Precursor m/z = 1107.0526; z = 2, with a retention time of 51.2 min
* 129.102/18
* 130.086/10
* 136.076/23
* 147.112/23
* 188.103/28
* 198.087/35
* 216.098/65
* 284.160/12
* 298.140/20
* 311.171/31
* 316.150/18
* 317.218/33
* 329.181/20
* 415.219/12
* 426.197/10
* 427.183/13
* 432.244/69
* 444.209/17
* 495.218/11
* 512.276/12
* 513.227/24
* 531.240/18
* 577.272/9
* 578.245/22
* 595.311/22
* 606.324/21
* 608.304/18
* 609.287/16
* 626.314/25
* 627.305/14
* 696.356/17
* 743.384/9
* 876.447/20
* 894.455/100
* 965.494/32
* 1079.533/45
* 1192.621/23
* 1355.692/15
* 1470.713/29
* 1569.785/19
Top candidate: NTIDSLVDYINAPTTYDGLK
Estimated confidence: 99%
Modified residues: none; Elemental formula: C98H153N23O35; Monoisotopic mass: 2212.0899 Da; Share of listed intensity explained: 87%; Bonds covered: 16 of 19; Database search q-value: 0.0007; Precursor neutral mass: 2212.091 Da
Peak assignments: [(147.112, "y1"), (317.218, "y3"), (432.244, "y4"), (595.311, "y5"), (696.356, "y6"), (894.455, "y8"), (965.494, "y9"), (1079.533, "y10"), (1192.621, "y11"), (1355.692, "y12"), (1470.713, "y13"), (1569.785, "y14"), (216.098, "b2"), (329.181, "b3"), (444.209, "b4"), (531.240, "b5"), (129.102, "y1-H2O"), (130.086, "y1-NH3"), (415.219, "y4-NH3"), (876.447, "y8-H2O"), (198.087, "b2-H2O"), (311.171, "b3-H2O"), (426.197, "b4-H2O"), (427.183, "b4-NH3"), (513.227, "b5-H2O"), (626.314, "b6-H2O"), (188.103, "a2"), (298.140, "internal IDS-H2O"), (316.150, "internal IDS"), (578.245, "internal PTTYD"), (136.076, "immonium Y")]

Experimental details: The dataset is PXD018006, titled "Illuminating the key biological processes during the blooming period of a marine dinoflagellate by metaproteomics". The material is from Prorocentrum donghaiense. Peptides were produced with trypsin as the protease. Instrument = Q Exactive HF; fragmentation = HCD.